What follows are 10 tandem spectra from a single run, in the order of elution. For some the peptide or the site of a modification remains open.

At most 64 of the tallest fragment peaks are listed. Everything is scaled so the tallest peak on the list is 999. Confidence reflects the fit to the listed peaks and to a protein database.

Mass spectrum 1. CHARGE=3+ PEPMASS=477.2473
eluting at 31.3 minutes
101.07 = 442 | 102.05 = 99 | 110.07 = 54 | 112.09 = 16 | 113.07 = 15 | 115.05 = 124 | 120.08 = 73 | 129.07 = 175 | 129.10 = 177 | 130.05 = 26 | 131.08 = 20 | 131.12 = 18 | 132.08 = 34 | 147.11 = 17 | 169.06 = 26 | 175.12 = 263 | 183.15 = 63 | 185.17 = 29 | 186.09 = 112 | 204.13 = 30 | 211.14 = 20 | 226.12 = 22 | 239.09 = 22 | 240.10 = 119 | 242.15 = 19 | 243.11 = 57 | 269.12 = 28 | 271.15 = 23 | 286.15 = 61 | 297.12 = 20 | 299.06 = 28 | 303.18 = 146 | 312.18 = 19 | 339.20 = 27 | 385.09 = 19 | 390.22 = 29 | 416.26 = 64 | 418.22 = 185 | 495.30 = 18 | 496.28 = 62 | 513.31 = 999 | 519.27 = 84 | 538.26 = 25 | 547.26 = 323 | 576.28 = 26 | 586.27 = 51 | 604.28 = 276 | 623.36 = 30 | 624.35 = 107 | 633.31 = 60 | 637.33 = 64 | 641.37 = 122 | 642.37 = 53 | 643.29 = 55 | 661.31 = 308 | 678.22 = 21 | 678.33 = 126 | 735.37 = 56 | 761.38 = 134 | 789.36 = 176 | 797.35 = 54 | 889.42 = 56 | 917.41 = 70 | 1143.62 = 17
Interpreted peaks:
m/z 175.12: y1 +R
m/z 303.18: y2 +Q
m/z 416.26: y3 +L
m/z 513.31: y4 +P
m/z 641.37: y5 +Q
m/z 271.15: b2 +[Carbamidomethyl]-RG
m/z 418.22: b3 +F
m/z 547.26: b4 +E
m/z 604.28: b5 +G
m/z 661.31: b6 +G
m/z 789.36: b7 +Q
m/z 286.15: y2-NH3
m/z 495.30: y4-H2O
m/z 496.28: y4-NH3
m/z 624.35: y5-NH3
m/z 586.27: b5-H2O
m/z 643.29: b6-H2O
m/z 390.22: a3
m/z 519.27: a4
m/z 633.31: a6
m/z 115.05: int GG
m/z 183.15: int PL-CO
m/z 186.09: int GQ
m/z 211.14: int PL
m/z 226.12: int QP
m/z 242.15: int LQ
m/z 243.11: int GGQ
m/z 339.20: int QPL
m/z 101.07: immonium Q
m/z 102.05: immonium E
m/z 112.09: immonium R-NH3
m/z 120.08: immonium F
Leading candidate: [Carbamidomethyl]-RGFEGGQQPLQR (prob. 75%) / anything else (prob. 25%)

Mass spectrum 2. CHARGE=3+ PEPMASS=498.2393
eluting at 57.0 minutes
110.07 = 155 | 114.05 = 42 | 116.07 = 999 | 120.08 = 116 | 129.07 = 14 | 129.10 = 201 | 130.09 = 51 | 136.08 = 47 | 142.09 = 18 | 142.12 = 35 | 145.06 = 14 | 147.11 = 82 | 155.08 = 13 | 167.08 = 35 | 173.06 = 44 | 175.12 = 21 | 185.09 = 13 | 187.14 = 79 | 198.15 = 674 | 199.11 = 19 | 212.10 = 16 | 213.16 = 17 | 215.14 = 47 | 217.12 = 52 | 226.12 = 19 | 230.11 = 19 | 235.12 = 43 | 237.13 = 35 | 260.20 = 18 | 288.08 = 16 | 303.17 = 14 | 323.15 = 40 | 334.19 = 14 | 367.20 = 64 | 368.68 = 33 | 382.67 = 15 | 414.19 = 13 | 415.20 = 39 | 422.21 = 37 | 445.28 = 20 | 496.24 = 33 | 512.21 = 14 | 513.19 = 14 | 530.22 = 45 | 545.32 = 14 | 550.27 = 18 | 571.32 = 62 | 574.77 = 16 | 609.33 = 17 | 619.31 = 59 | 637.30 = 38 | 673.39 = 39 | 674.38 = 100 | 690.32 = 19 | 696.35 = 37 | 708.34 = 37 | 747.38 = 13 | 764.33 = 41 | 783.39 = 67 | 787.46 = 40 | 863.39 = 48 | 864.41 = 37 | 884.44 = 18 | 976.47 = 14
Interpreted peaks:
m/z 116.07: y1 +P
m/z 217.12: y2 +T
m/z 415.20: b4
m/z 530.22: b5 +S[Formyl]
m/z 764.33: b7 +PH
m/z 382.67: b7 2+
m/z 863.39: b8 +V
m/z 574.77: b11 2+ +LGD
m/z 199.11: y2-H2O
m/z 512.21: b5-H2O
m/z 513.19: b5-NH3
m/z 334.19: int PHV
m/z 414.19: int LGDQ
m/z 110.07: immonium H
Leading candidate: NGDKS[Formyl]PHVLGDQTP (prob. 60%) / [Formyl]-NGDKSPHVLGDQTP (prob. 25%) / anything else (prob. 15%)

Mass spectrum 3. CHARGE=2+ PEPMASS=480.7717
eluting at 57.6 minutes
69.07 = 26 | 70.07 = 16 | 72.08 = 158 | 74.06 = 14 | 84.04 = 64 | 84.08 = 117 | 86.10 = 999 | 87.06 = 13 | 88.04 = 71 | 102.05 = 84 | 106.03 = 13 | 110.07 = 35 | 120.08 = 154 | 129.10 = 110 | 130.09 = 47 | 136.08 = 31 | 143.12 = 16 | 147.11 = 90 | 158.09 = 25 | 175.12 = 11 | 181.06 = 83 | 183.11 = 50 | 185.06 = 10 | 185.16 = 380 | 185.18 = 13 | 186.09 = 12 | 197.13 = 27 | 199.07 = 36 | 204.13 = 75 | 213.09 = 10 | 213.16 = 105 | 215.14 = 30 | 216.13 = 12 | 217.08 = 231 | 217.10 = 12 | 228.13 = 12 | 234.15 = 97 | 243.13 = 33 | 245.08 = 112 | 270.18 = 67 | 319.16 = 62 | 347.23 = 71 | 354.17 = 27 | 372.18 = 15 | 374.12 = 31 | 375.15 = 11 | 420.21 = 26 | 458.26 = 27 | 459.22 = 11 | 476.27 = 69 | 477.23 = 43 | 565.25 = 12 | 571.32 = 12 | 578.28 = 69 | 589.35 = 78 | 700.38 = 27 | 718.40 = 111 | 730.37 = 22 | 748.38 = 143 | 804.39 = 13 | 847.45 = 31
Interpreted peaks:
m/z 147.11: y1 +K
m/z 204.13: y2 +G
m/z 319.16: y3 +N[Deamidated]
m/z 420.21: y4 +T
m/z 477.23: y5 +G
m/z 578.28: y6 +T
m/z 748.38: y8 +GI
m/z 847.45: y9 +V
m/z 213.16: b2 +IV
m/z 270.18: b3 +G
m/z 129.10: y1-H2O
m/z 130.09: y1-NH3
m/z 459.22: y5-H2O
m/z 730.37: y8-H2O
m/z 185.16: a2
m/z 197.13: int IT-H2O
m/z 199.07: int TN[Deamidated]-H2O
m/z 215.14: int IT
m/z 217.08: int TN[Deamidated]
m/z 375.15: int TGTN[Deamidated]
m/z 72.08: immonium V
m/z 74.06: immonium T
m/z 84.08: immonium K-NH3
m/z 86.10: immonium L/I
Leading candidate: IVGITGTN[Deamidated]GK (prob. 99%)
Modifications: deamidation on N8 | From protein: UDP-N-acetylmuramoyl-L-alanyl-D-glutamate--2,6-diaminopimelate ligase (murE, O26027) | Protein positions: 69-78 | Protein's organism: Helicobacter pylori

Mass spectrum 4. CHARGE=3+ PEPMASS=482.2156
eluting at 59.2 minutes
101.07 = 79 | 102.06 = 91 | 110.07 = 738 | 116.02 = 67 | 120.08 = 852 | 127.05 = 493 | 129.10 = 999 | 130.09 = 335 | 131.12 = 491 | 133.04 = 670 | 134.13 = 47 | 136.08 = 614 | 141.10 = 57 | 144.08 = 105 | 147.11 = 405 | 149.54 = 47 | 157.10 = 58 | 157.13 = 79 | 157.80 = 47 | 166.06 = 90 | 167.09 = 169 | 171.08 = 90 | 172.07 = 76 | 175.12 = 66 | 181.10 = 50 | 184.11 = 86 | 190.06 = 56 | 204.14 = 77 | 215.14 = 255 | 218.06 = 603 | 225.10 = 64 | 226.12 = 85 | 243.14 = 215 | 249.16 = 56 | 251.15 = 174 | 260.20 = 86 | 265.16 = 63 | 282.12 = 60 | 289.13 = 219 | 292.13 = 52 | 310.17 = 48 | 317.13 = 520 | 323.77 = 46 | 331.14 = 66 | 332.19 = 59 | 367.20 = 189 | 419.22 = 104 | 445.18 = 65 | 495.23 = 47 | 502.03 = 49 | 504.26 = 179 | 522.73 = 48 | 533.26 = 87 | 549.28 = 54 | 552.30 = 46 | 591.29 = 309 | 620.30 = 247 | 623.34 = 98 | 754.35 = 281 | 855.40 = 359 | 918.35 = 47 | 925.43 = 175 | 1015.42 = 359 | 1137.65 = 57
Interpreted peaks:
m/z 147.11: y1 +K
m/z 310.17: y2 +Y
m/z 504.26: y3 +H[Carbamidomethyl]
m/z 591.29: y4 +S
m/z 754.35: y5 +Y
m/z 855.40: y6 +T
m/z 1015.42: y7 +C[Carbamidomethyl]
m/z 331.14: b3 +IC[Carbamidomethyl]G
m/z 129.10: y1-H2O
m/z 130.09: y1-NH3
m/z 317.13: int C[Carbamidomethyl]GV
m/z 445.18: int YSH[Carbamidomethyl]
m/z 110.07: immonium H
m/z 133.04: immonium C(cam)
m/z 136.08: immonium Y
Leading candidate: IC[Carbamidomethyl]GVC[Carbamidomethyl]TYSH[Carbamidomethyl]YK (prob. 70%) / anything else (prob. 30%)

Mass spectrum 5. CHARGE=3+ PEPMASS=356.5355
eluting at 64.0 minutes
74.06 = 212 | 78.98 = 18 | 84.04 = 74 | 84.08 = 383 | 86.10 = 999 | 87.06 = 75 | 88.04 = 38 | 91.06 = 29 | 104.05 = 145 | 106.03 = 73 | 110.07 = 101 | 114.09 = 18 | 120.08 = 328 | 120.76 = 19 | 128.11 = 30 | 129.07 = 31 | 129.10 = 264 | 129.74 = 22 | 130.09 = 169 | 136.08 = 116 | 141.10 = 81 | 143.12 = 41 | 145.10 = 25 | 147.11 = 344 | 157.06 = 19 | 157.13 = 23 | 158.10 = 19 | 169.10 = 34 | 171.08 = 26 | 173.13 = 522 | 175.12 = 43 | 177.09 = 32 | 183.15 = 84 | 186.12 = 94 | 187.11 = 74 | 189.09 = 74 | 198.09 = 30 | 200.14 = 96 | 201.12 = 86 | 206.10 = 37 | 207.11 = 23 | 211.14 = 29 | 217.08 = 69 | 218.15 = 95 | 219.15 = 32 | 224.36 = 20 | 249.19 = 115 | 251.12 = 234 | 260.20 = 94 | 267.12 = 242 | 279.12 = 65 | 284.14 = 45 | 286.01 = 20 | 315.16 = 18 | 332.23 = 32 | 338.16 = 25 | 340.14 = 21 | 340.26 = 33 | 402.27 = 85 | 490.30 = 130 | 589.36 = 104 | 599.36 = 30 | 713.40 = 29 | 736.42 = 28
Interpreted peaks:
m/z 147.11: y1 +K
m/z 74.06: y1 2+
m/z 332.23: y2 +K[Carbamidomethyl]
m/z 490.30: y4 +GT
m/z 589.36: y5 +V
m/z 736.42: y6 +F
m/z 201.12: b2 +SI
m/z 129.10: y1-H2O
m/z 130.09: y1-NH3
m/z 173.13: a2
m/z 251.12: int MF-CO
m/z 279.12: int MF
m/z 84.08: immonium K-NH3
m/z 86.10: immonium L/I
m/z 104.05: immonium M
m/z 120.08: immonium F
Leading candidate: SIMFVGTK[Carbamidomethyl]K (prob. 90%)
Modifications: carbamidomethylation on K8 | From protein: Small ribosomal subunit protein uS2 (rpsB, P56009) | Protein positions: 64-72 | Protein's organism: Helicobacter pylori

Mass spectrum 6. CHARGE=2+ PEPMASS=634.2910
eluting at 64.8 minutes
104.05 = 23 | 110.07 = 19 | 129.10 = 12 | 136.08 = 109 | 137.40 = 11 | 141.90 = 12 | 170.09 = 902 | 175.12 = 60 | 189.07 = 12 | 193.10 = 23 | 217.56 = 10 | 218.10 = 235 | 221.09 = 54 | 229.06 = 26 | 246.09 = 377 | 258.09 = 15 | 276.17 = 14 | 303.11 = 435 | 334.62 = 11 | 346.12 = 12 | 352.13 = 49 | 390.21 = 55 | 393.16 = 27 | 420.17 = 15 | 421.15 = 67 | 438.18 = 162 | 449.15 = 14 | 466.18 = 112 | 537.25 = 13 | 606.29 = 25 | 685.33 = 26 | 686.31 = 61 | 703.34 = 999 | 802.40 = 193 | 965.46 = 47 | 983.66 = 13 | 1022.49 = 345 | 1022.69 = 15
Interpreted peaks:
m/z 175.12: y1 +R
m/z 276.17: y2 +T
m/z 390.21: y3 +N
m/z 606.29: y5 +SE
m/z 703.34: y6 +P
m/z 802.40: y7 +V
m/z 965.46: y8 +Y
m/z 1022.49: y9 +G
m/z 246.09: b2 +[Carbamidomethyl]-GM
m/z 303.11: b3 +G
m/z 466.18: b4 +Y
m/z 685.33: y6-H2O
m/z 686.31: y6-NH3
m/z 218.10: a2
m/z 438.18: a4
m/z 189.07: int MG
m/z 193.10: int GY-CO
m/z 221.09: int GY
m/z 352.13: int MGY
m/z 104.05: immonium M
m/z 136.08: immonium Y
Leading candidate: [Carbamidomethyl]-GMGYVPSENTR (prob. 55%) / GM[Carbamidomethyl]GYVPSENTR (prob. 15%) / anything else (prob. 30%)

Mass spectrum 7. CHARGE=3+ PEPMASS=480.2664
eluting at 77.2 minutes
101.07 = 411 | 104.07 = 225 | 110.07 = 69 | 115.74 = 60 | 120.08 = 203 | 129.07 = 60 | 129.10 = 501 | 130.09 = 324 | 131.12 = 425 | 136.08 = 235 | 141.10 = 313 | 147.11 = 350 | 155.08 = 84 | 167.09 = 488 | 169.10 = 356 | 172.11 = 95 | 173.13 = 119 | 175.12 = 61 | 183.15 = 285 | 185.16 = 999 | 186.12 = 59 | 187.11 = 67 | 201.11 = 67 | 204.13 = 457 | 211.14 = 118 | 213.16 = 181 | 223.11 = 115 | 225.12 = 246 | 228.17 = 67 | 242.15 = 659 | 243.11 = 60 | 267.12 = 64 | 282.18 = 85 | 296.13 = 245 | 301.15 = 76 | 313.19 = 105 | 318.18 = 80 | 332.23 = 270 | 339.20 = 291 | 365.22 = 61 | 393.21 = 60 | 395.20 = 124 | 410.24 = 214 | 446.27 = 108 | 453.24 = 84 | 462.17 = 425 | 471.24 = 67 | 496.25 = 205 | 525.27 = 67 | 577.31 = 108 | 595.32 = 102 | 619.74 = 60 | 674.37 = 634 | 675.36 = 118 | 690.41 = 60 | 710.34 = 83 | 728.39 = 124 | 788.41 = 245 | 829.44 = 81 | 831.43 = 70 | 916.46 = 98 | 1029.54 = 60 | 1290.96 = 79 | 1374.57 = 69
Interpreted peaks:
m/z 147.11: y1 +K
m/z 332.23: y2 +K[Carbamidomethyl]
m/z 446.27: y3 +N
m/z 577.31: y4 +M
m/z 674.37: y5 +P
m/z 788.41: y6 +N
m/z 916.46: y7 +Q
m/z 1029.54: y8 +L
m/z 242.15: b2 +IQ
m/z 313.19: b3 +A
m/z 410.24: b4 +P
m/z 129.10: y1-H2O
m/z 130.09: y1-NH3
m/z 225.12: b2-NH3
m/z 393.21: b4-NH3
m/z 282.18: int APL
m/z 339.20: int PLQ
m/z 101.07: immonium Q
Leading candidate: IQAPLQNPMNK[Carbamidomethyl]K (prob. 75%) / anything else (prob. 25%)

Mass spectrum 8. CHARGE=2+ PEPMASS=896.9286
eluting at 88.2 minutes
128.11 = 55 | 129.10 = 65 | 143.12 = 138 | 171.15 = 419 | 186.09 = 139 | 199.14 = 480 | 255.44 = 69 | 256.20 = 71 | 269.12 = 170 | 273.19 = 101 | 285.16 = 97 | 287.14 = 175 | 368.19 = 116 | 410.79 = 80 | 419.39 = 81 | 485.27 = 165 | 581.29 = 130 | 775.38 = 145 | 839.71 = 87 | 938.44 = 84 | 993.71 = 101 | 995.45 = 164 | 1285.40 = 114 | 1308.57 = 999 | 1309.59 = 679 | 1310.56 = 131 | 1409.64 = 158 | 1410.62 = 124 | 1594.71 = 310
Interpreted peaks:
m/z 581.29: y5
m/z 775.38: y6 +H[Carbamidomethyl]
m/z 938.44: y7 +Y
m/z 995.45: y8 +G
m/z 1308.57: y11 +PTD
m/z 1409.64: y12 +T
m/z 1594.71: y14 +GQ
m/z 199.14: b2 +VV
m/z 485.27: b5 +GQT
m/z 129.10: y1-H2O
m/z 171.15: a2
m/z 186.09: int GQ
m/z 269.12: int GQT-H2O
m/z 285.16: int VGQ
m/z 287.14: int GQT
Leading candidate: VVGQTPTDGYH[Carbamidomethyl]FEASK (prob. 40%) / anything else (prob. 60%)

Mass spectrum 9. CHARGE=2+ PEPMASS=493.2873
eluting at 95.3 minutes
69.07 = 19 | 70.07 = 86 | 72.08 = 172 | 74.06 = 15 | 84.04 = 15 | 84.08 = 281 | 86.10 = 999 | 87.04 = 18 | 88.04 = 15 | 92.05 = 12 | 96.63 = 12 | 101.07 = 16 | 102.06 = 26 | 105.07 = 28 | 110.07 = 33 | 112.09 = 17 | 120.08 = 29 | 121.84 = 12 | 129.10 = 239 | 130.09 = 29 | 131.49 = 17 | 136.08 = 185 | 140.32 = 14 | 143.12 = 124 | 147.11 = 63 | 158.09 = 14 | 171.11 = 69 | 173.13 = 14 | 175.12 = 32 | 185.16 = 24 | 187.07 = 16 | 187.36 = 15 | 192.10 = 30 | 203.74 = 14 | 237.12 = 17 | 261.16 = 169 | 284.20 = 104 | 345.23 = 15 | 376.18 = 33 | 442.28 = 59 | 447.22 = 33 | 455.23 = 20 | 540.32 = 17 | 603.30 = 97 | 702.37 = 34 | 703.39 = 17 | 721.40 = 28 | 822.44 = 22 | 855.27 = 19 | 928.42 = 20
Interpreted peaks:
m/z 147.11: y1 +K
m/z 261.16: y2 +N
m/z 376.18: y3 +N[Deamidated]
m/z 447.22: y4 +A
m/z 603.30: y6 +GV
m/z 702.37: y7 +V
m/z 171.11: b2 +GL
m/z 284.20: b3 +I
m/z 129.10: y1-H2O
m/z 130.09: y1-NH3
m/z 822.44: b9-NH3
m/z 143.12: a2
m/z 187.07: int AN[Deamidated]
m/z 72.08: immonium V
m/z 84.08: immonium K-NH3
m/z 86.10: immonium L/I
Leading candidate: GLIVGVAN[Deamidated]NK (prob. 95%)
Modifications: deamidation on N8 | From protein: Enoyl-[acyl-carrier-protein] reductase [NADH] FabI (fabI, O24990) | Protein positions: 9-18 | Protein's organism: Helicobacter pylori

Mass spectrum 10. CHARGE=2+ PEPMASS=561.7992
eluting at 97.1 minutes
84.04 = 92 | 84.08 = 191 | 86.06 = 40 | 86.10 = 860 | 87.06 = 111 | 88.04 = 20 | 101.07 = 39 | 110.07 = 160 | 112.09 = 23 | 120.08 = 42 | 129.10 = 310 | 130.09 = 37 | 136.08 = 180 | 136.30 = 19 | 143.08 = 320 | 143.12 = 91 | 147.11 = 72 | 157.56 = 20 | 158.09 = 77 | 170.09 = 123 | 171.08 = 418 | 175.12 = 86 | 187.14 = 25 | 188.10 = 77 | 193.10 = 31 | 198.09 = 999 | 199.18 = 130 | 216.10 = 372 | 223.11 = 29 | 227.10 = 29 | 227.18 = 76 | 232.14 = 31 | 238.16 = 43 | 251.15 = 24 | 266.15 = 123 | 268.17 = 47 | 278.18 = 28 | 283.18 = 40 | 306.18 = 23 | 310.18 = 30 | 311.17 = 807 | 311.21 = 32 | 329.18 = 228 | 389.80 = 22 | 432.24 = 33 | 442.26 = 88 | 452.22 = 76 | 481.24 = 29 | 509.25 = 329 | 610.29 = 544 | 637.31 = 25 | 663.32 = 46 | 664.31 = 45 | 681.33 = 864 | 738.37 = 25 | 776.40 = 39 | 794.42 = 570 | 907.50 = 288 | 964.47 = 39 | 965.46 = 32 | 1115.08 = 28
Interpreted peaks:
m/z 175.12: y1 +R
m/z 232.14: y2 +G
m/z 452.22: y4 +GY
m/z 509.25: y5 +G
m/z 610.29: y6 +T
m/z 681.33: y7 +A
m/z 794.42: y8 +L
m/z 907.50: y9 +L
m/z 216.10: b2 +[Carbamidomethyl]-GT
m/z 329.18: b3 +L
m/z 442.26: b4 +L
m/z 158.09: y1-NH3
m/z 663.32: y7-H2O
m/z 664.31: y7-NH3
m/z 776.40: y8-H2O
m/z 198.09: b2-H2O
m/z 311.17: b3-H2O
m/z 87.06: a1
m/z 188.10: a2
m/z 199.18: int LL-CO
m/z 227.18: int LL
m/z 86.10: immonium L/I
m/z 112.09: immonium R-NH3
m/z 136.08: immonium Y
Leading candidate: [Carbamidomethyl]-GTLLATGGYGR (prob. 65%) / anything else (prob. 35%)

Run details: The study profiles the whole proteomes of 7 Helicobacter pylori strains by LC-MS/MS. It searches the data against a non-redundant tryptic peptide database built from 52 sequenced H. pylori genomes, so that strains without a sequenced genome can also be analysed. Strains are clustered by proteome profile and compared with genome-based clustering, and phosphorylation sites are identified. The sample: organism: Helicobacter pylori. Protein digestion was performed with trypsin.